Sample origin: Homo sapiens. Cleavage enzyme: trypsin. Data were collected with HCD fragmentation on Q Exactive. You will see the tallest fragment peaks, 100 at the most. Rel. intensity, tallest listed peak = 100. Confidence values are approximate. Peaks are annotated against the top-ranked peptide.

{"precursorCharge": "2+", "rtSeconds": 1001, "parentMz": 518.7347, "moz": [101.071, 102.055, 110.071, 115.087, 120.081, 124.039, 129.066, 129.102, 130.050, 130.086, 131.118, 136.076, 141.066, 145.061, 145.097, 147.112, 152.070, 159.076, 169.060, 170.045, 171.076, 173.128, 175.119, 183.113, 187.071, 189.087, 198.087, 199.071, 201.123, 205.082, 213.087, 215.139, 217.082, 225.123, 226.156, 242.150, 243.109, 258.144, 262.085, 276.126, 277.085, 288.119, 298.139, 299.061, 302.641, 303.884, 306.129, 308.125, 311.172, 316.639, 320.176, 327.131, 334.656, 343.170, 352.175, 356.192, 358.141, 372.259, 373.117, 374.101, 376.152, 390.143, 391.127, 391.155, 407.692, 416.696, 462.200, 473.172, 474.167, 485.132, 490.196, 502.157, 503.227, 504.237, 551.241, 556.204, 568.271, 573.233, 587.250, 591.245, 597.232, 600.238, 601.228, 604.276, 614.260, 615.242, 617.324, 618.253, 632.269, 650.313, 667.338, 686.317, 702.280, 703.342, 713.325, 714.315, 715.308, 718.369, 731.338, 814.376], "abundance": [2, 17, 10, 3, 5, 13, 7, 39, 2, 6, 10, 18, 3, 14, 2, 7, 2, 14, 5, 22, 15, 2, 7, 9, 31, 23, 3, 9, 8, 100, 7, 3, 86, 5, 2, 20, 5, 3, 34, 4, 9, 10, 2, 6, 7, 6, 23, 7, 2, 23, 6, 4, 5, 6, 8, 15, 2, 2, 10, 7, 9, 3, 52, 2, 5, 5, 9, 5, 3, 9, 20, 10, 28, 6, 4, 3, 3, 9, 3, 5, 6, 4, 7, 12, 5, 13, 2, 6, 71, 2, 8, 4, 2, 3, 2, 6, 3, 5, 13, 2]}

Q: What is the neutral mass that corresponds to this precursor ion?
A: M = (m/z − 1.00728) × 2 = 1035.455 Da.

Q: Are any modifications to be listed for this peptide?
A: Yes. Present: oxidation on M4.

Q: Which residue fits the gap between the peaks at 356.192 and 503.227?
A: Measured gap 147.035 versus residue mass 147.035: a match to methionine (M) with oxidation.

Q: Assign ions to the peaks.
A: 205.082 (y2 +DA); 306.129 (y3 +T); 242.150 (b2 +LQ); 356.192 (b3 +N); 503.227 (b4 +M[+15.9949]); 632.269 (b5 +E); 731.338 (b6 +V); 187.071 (y2-H2O); 288.119 (y3-H2O); 225.123 (b2-NH3); 568.271 (b5-CH4SO); 614.260 (b5-H2O); 615.242 (b5-NH3); 667.338 (b6-CH4SO); 713.325 (b6-H2O); 714.315 (b6-NH3); 814.376 (b7-H2O); 604.276 (a5); 703.342 (a6); 358.141 (internal M[+15.9949]EV-H2O); 373.117 (internal NM[+15.9949]E-H2O); 376.152 (internal M[+15.9949]EV); 390.143 (internal QNM[+15.9949]); 391.127 (internal NM[+15.9949]E); 490.196 (internal NM[+15.9949]EV); 101.071 (Imm-Q); 102.055 (Imm-E)

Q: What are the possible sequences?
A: {"LQNM[+15.9949]EVTDA": 0.99}

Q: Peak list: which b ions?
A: b2, b3, b4, b5 and b6.

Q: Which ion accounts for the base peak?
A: At m/z 205.082: y2, corresponding to the last 2 residues (DA), charge 1+.

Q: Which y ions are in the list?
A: y2 and y3.